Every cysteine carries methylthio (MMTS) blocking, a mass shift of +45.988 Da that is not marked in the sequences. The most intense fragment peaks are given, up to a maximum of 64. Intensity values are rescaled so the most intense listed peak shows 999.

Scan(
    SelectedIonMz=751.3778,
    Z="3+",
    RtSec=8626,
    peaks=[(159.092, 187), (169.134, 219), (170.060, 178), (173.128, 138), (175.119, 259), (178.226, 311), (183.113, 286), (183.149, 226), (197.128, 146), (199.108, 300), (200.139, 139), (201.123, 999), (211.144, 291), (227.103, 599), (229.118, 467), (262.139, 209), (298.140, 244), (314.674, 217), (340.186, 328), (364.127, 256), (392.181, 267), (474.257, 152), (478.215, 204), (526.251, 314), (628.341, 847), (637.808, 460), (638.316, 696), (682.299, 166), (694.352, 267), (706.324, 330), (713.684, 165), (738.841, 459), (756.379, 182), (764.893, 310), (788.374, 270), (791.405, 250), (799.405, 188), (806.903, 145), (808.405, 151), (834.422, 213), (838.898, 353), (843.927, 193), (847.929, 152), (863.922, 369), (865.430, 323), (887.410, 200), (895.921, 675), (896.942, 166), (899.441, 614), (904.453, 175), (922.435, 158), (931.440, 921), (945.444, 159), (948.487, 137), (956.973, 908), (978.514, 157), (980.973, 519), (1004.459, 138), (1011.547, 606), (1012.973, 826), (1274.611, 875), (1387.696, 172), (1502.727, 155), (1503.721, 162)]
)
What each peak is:
a2: 183.149
b2: 211.144
y2: 262.139
internal PEA: 298.140
b3: 340.186
y8^2: 474.257
y4: 478.215
internal PEALD: 526.251
y11^2: 637.808
y17^3: 638.316
y12^2: 694.352
y6: 706.324
y19^3: 713.684
b14-H2O^2: 764.893
y14-H2O^2: 799.405
y14^2: 808.405
y7: 834.422
y15^2: 843.927
b8: 865.430
y16-H2O^2: 899.441
y17^2: 956.973
b9: 978.514
y18-NH3^2: 1012.973
y11: 1274.611
y12: 1387.696
y13: 1502.727
y13 M+1: 1503.721
Match: LPEPEALDLPDDLKLDSEDK, confident, 99%
PTMs: none; Elemental formula: C98H158N22O38; Monoisotopic mass: 2251.1107 Da; Error: +0.4 ppm; Cleavages seen: 13 of 19; Protein: Midasin (Mdn1, A2ANY6); Taxon: Mus musculus

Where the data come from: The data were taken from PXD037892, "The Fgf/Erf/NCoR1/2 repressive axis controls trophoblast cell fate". Organism: Mus musculus. The study asks how Fgf/Erk signalling inhibition in mouse trophoblast stem cells turns the repressor Erf into a partner of the NCoR1/2 co-repressor complex to drive differentiation. Flag-tagged Erf or Tbl1x was pulled down from nuclear extracts of PD0325901-treated cells and interactors were identified by mass spectrometry. These two runs are Tbl1x-3xFlag pull-downs after PD treatment. Experimental condition: strain: TSGFP trophoblast stem cell line; material: trophoblast stem cells; genotype: Tbl1x-3xFlag overexpression; treatment: PD0325901; dose: 3 µM; extract: anti-FLAG co-immunoprecipitation of nuclear extract, on-bead digest; method: Orbitrap Fusion Lumos. Enzyme used for proteolysis: trypsin. Which fragmentation method? HCD.